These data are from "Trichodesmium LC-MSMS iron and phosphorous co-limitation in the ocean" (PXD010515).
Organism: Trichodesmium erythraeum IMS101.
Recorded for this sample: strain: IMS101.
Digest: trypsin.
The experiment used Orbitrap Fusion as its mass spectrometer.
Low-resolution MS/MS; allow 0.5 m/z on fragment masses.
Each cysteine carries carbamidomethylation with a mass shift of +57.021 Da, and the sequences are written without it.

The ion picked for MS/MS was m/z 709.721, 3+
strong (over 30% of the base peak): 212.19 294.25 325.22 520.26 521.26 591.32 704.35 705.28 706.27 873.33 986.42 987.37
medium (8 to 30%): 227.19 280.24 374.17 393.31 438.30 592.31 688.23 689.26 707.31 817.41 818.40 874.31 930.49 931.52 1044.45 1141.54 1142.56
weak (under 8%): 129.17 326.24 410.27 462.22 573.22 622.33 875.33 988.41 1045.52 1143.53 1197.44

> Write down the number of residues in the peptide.
Peptide length = 19 residues.

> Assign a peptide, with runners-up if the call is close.
1. KAFDENPALPNLLLAPEFK	near certain

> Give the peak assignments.
129.17: y1-H2O, 212.19: y3 2+, 294.25: y2, 462.22: b4, 520.26: y4, 521.26: y4 iso1, 591.32: y5 or b5, 688.23: b6-NH3, 689.26: b6-NH3 iso1, 704.35: y6, 705.28: b6, 706.27: b6 iso1, 817.41: y7, 873.33: b8, 874.31: b8 iso1, 930.49: y8, 986.42: b9, 987.37: b9 iso1, 1044.45: y9, 1045.52: y9 iso1, 1141.54: y10, 1197.44: b11

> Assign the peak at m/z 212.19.
m/z 212.19 is y3 2+: the last 3 residues (EFK), charge 2+.

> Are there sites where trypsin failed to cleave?
The sequence shows 1: after K1.

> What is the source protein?
6-phosphogluconate dehydrogenase, decarboxylating (Tery_1834, Q114I4), residues 378 to 396.

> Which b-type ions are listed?
b4, b6, b8, b9 and b11.